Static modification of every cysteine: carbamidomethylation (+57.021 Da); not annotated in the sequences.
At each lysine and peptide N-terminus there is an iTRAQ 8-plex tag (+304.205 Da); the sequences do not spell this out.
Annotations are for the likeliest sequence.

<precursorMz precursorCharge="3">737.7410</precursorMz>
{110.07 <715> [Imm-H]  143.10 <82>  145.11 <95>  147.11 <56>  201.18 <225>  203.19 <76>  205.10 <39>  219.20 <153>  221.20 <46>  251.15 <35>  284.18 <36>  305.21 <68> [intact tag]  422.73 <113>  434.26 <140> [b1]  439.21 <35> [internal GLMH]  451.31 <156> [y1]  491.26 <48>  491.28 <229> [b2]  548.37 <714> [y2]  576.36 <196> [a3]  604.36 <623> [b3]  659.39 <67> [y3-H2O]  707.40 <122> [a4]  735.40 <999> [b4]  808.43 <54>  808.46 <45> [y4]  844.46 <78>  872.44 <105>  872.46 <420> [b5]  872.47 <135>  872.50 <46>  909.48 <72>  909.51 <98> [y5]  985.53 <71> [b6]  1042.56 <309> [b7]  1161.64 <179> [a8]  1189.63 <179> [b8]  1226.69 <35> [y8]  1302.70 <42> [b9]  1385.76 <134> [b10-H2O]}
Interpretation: EGLMHIGFITMEPK
Reliability: high
PTMs: only the fixed ones
Elemental formula: C86[13C]14H163N23[15N]2O26S2
Monoisotopic mass: 2210.2053 Da
Bonds covered: 12 of 13
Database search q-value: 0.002
Protein: Cupin type-1 domain-containing protein (OsJ_10753, A0A8J8YE16)
Taxon: Oryza sativa
Precursor neutral mass: 2210.201 Da

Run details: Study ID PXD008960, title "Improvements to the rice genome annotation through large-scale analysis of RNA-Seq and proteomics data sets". Organism(s): Oryza sativa. The protease here was trypsin.